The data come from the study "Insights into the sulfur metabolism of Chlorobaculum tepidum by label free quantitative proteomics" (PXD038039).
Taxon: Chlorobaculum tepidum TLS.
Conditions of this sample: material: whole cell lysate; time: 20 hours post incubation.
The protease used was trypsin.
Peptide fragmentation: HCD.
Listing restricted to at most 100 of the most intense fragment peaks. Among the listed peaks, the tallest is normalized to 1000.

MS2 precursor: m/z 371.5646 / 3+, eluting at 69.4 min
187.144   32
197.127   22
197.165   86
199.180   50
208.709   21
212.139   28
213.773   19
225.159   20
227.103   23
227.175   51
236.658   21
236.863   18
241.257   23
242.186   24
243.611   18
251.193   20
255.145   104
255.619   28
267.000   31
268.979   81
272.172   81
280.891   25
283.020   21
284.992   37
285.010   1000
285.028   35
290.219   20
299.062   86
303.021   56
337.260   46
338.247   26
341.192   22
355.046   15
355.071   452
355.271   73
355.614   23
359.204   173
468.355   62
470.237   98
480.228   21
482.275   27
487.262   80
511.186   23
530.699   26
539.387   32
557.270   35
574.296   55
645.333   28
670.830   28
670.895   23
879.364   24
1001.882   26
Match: KLILASQSPR (99%)
Formula: C49H89N15O14
Precursor error: +0.6 ppm
Cleavages seen: 7 of 9
From protein: dTTP/UTP pyrophosphatase (maf, Q8KDS1)
Taxon: Chlorobaculum tepidum
Observed mass: 1111.672 Da
Order not shown by the fragments: K1-L2, P9-R10
What each peak is: y2 at 272.17, y3 at 359.20, y4 at 487.26, y5 at 574.30, y6 at 645.33, b2 at 242.19, b3 at 355.27, b4 at 468.36, b5 at 539.39, y2-NH3 at 255.15, y3-H2O at 341.19, y4-NH3 at 470.24, y5-NH3 at 557.27, b2-NH3 at 225.16, b3-H2O at 337.26, b3-NH3 at 338.25